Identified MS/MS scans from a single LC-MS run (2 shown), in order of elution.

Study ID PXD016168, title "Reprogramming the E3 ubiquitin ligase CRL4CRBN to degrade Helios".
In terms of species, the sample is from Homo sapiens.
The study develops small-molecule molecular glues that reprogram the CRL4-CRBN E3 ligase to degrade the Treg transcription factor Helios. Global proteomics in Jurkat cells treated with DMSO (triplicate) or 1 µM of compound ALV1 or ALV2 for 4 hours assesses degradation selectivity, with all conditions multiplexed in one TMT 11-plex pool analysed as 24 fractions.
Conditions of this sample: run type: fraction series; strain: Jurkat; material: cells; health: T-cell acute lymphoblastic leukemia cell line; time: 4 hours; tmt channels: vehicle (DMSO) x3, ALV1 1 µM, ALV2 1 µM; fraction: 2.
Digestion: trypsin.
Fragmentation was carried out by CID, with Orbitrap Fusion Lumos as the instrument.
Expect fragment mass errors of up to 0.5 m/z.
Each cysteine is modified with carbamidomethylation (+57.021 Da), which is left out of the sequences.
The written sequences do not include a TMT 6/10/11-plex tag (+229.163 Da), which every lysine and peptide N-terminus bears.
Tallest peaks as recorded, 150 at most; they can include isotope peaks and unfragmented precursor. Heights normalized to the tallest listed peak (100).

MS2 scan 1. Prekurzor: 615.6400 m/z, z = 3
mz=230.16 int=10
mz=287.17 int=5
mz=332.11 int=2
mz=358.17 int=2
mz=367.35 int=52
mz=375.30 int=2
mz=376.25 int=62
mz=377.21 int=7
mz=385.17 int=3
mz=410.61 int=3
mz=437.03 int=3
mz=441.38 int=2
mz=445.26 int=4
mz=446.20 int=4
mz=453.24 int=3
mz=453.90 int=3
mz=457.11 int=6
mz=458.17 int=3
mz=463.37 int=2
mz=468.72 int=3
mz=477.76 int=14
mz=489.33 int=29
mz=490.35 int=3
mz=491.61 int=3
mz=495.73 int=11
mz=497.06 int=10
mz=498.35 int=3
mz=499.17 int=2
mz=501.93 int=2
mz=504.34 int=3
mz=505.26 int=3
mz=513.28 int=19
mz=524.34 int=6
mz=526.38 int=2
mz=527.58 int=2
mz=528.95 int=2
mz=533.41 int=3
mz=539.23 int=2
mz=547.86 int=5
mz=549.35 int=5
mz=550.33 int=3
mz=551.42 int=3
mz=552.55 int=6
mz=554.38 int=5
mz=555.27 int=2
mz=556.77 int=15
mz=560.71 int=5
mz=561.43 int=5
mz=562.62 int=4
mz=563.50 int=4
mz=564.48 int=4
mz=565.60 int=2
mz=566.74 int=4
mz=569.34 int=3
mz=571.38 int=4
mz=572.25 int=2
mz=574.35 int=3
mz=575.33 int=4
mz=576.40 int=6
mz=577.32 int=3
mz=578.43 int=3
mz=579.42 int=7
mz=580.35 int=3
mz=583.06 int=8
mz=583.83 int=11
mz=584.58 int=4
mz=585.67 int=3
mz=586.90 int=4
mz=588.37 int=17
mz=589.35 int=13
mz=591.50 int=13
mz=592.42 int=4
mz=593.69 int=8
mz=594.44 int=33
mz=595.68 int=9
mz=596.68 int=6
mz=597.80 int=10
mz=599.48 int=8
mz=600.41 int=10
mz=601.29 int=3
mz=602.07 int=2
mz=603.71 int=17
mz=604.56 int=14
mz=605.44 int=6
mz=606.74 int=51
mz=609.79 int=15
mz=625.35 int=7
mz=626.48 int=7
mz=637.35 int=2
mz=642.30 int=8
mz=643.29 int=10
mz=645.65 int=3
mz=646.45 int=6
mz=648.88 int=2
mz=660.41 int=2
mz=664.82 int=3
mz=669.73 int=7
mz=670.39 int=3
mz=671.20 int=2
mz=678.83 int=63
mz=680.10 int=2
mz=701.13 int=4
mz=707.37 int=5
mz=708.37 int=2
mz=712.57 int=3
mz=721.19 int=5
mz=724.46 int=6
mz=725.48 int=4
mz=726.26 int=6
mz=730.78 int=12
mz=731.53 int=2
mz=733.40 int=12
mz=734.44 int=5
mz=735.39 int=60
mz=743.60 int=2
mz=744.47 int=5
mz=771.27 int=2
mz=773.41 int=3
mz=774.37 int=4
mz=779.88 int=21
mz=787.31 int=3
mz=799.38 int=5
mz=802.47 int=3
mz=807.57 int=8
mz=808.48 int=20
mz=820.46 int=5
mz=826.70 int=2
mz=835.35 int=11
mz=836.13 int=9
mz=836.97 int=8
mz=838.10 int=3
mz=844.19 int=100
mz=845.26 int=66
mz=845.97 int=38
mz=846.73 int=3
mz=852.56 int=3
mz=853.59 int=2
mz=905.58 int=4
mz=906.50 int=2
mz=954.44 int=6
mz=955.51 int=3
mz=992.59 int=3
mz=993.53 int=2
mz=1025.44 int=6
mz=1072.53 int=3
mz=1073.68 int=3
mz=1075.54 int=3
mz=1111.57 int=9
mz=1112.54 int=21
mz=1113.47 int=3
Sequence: M[Oxidation]TAEEM[Oxidation]ASDELK
Conf.: 99%
Peak annotations: y4++ 367.35, y1+ 376.25, b6++ 477.76, y2+ 489.33, y2+ iso1 490.35, b7++ 513.28, b3+ 549.35, b8++ 556.77, y3-H2O+ 600.41, y3-H2O+ iso1 601.29, p-H2O+++ 609.79, b10++ 678.83, y4+ 733.40, y4+ iso1 734.44, y5+ 820.46, b6+ 954.44, b6+ iso1 955.51, b7+ 1025.44, b8+ 1112.54, b8+ iso1 1113.47

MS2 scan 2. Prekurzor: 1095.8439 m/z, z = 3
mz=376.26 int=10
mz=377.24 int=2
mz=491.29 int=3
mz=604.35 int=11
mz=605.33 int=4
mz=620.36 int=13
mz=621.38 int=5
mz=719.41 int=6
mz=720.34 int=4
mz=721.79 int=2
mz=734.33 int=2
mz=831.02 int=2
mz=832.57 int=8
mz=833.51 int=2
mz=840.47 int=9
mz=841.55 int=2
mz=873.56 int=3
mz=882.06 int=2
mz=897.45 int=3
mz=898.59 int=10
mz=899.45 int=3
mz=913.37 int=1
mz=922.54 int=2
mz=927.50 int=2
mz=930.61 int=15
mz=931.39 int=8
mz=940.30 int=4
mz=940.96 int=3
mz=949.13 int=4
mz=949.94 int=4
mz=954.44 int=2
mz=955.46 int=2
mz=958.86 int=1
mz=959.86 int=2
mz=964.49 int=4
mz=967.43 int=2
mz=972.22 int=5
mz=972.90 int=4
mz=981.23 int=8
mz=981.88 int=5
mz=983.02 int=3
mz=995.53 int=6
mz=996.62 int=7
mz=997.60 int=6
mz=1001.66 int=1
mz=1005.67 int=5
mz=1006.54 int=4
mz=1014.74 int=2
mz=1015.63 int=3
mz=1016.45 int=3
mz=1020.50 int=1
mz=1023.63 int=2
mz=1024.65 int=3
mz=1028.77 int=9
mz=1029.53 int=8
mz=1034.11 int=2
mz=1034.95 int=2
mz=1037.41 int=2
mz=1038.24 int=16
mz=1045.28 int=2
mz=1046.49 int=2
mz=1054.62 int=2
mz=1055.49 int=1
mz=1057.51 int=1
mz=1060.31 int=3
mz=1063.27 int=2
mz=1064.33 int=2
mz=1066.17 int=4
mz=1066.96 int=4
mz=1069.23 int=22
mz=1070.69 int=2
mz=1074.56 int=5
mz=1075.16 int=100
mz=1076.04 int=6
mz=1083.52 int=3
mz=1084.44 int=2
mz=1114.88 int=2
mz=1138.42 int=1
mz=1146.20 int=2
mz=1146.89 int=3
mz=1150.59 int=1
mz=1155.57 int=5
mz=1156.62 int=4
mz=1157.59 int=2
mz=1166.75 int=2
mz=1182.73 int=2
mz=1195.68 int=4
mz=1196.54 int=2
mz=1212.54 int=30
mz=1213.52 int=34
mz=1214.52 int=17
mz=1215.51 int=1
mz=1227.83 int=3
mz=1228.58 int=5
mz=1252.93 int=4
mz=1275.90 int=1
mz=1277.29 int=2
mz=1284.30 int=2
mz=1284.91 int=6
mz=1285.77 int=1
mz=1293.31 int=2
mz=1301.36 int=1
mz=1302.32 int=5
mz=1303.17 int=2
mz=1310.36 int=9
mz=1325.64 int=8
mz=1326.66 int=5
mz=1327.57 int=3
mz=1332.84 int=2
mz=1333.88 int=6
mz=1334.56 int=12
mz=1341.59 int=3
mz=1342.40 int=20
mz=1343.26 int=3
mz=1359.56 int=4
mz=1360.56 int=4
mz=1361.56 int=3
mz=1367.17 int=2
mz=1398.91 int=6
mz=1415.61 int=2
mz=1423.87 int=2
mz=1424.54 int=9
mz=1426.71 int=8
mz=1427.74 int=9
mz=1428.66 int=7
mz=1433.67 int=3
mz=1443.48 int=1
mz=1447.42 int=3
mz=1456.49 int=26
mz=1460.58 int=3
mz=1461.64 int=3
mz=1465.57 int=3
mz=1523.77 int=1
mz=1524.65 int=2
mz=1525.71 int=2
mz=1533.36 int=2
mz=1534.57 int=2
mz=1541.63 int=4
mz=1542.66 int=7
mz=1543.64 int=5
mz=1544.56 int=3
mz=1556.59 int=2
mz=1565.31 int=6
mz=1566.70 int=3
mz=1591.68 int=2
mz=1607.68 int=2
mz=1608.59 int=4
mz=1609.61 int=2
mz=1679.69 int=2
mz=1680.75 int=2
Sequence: QFDNYGEEFTM[Oxidation]HDTIGCYLDIDK
Conf.: 99%
Peak annotations: y1+ 376.26, y1+ iso1 377.24, y2+ 491.29, y3+ 604.35, y3+ iso1 605.33, b3+ 620.36, b3+ iso1 621.38, y4+ 719.41, y4+ iso1 720.34, y5+ 832.57, y5+ iso1 833.51, b5+ 897.45, b13++ 930.61, b6+ 954.44, b6+ iso1 955.46, b14++ 981.23, y6+ 995.53, b7+ 1083.52, b7+ iso1 1084.44, y7+ 1155.57, y7+ iso1 1156.62, y8+ or b8+ 1212.54, y9+ 1325.64, y9+ iso1 1326.66, b9+ 1359.56, b9+ iso1 1360.56, y10+ 1426.71, b10+ 1460.58, b10+ iso1 1461.64, b11+ 1607.68